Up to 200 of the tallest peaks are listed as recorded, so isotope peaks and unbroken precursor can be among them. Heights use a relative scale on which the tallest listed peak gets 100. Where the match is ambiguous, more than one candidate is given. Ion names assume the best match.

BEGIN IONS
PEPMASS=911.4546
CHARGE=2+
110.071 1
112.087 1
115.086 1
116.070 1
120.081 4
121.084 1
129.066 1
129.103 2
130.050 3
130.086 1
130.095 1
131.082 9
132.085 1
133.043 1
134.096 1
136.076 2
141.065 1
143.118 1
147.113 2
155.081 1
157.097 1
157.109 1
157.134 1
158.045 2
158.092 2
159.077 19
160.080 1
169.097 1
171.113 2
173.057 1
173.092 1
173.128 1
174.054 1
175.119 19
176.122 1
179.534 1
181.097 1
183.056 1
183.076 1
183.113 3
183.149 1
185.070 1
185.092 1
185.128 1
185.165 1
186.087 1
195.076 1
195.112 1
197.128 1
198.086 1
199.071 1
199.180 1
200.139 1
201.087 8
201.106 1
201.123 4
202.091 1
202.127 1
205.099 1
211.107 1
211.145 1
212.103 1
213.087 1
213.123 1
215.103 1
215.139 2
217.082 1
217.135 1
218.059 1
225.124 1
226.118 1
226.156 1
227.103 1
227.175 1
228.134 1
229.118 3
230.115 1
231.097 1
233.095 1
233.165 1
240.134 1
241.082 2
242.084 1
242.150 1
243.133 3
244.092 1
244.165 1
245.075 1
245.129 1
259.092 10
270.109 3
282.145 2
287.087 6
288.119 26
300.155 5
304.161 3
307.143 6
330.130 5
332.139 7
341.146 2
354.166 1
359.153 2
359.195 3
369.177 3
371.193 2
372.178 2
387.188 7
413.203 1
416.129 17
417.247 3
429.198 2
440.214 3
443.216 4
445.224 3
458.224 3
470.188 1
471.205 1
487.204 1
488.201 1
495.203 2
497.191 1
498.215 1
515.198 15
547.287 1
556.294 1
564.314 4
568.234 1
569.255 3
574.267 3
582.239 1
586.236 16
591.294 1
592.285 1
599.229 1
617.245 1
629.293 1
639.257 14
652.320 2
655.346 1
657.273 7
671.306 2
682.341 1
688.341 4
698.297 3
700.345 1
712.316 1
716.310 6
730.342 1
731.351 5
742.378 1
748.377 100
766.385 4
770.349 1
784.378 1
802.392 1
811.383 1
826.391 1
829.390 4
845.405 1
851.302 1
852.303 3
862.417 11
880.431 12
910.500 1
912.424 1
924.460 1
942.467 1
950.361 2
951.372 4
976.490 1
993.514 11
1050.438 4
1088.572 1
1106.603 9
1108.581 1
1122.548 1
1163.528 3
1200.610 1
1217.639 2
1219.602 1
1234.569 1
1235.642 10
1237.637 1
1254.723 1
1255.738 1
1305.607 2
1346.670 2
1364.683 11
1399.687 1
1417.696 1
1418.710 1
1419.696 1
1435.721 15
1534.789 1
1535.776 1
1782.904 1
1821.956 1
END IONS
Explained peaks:
| m/z | ion |
|---|---|
| 748.377 | y5-H2O |
| 288.119 | b3 |
| 175.119 | y1 |
| 159.077 | b2 |
| 1435.721 | y11 |
| 880.431 | y6 |
| 993.514 | y7 |
| 862.417 | y6-H2O |
| 1364.683 | y10 |
| 259.092 | int EE |
| 1235.642 | y9 |
| 131.082 | a2 |
| 1106.603 | y8 |
| 201.087 | int AE |
| 387.188 | b4 |
| 716.310 | b7 |
| 330.130 | int AEE |
| 300.155 | int AEV |
| 564.314 | y4 |
| 120.081 | immonium F |
| 201.123 | int EV-CO |
| 766.385 | y5 |
| 443.216 | int AEEL |
| 829.390 | b8 |
| 458.224 | b5 |
| 569.255 | b6-H2O |
| 698.297 | b7-H2O |
| 417.247 | y3 |
| 440.214 | b5-H2O |
| 304.161 | y2 |
| 369.177 | b4-H2O |
| 270.109 | b3-H2O |
| 229.118 | int EV |
| 359.195 | a4 |
| 243.133 | int EL |
| 171.113 | int VA |
| 1346.670 | y10-H2O |
| 241.082 | int EE-H2O |
| 429.198 | int EVAE |
| 282.145 | int AEV-H2O |
| 1217.639 | y9-H2O |
| 372.178 | int EEL |
| 158.092 | y1-NH3 |
| 215.139 | int EL-CO |
| 371.193 | int AEVA |
| 1534.789 | y12 |
| 228.134 | int LN |
| 173.092 | int AE-CO |
| 354.166 | int EEL-H2O |
| 976.490 | y7-NH3 |
| 811.383 | b8-H2O |
| 143.118 | int VA-CO |
| 176.122 | y1 13C |
| 227.175 | int LL |
| 199.180 | int LL-CO |
| 112.087 | immonium R-NH3 |
| 547.287 | y4-NH3 |
| 211.107 | int EV-H2O |
| 231.097 | int EE-CO |
| 160.080 | b2 13C |
| 141.065 | b2-H2O |
| 242.084 | int EE-H2O 13C |
| 225.124 | int EL-H2O |
| 200.139 | int LN-CO |
| 924.460 | b9-H2O |
| 157.109 | y1-H2O |
| 202.127 | int EV-CO 13C |
| 121.084 | immonium F 13C |
| 132.085 | a2 13C |
| 183.076 | int AE-H2O |
| 202.091 | int AE 13C |
Best candidate: SAEVAEELLNW[Oxidation]FLER [probable, 90%]
PTMs: oxidation on W11; Elemental formula: C82H124N20O27; Theoretical neutral mass: 1820.8945 Da; Intensity explained: 66%; Bond coverage: 13 of 14; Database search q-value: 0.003; Neutral mass: 1820.895 Da

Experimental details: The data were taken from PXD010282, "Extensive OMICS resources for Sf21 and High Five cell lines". Species in the dataset: Spodoptera frugiperda and Trichoplusia ni. Sample conditions: strain: Sf21; material: cells; extract: tryptic peptides, high pH reversed-phase prefractionated; method: MaxQuant Andromeda peak list, HCD FTMS. Proteolysis: trypsin. Processing: isotope clusters collapsed and converted to charge 1; other peaks left as measured.